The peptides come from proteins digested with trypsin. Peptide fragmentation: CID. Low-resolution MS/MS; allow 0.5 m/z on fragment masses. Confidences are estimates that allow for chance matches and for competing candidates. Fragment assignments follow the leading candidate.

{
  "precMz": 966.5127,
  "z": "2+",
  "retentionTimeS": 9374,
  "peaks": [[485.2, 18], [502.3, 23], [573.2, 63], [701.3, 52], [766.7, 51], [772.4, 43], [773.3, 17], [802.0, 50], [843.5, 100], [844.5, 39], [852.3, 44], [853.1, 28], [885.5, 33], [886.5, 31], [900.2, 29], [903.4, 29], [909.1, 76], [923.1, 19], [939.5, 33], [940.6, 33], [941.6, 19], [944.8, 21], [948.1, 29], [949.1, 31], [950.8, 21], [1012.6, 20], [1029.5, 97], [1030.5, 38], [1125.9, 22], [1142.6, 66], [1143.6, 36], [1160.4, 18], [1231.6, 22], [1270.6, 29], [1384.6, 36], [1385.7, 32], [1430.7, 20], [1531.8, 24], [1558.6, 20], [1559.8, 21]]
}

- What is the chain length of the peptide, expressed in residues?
  Peptide length = 18 residues.

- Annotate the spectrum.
  485.2 y4-NH3+
502.3 y4+
573.2 y5+
701.3 y6+
766.7 y14++
772.4 y7+
802.0 y15++
843.5 y8+
844.5 y8+ isotope
852.3 y16++
903.4 b8+
909.1 y17++
1029.5 y10+
1030.5 y10+ isotope
1142.6 y11+
1143.6 y11+ isotope
1160.4 b11+
1231.6 b12+
1270.6 y12+
1384.6 y13+
1385.7 y13+ isotope
1430.7 b14+
1531.8 y14+
1558.6 b15+
1559.8 b15+ isotope

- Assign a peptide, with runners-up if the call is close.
  DLTAFNQLADAAKAQLNK
Assignment confidence: near certain
Not ruled out: n/a

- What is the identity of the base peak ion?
  m/z 843.5 represents y8+, namely the last 8 residues (AAKAQLNK), charge 1+.

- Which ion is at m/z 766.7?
  Peak m/z 766.7 -> y14++: the last 14 residues (FNQLADAAKAQLNK), charge 2+.

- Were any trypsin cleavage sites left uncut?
  Missed cleavages: 1; C-terminal to K13.

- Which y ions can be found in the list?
  y4, y5, y6, y7, y8, y10, y11, y12, y13, y14, y15, y16 and y17.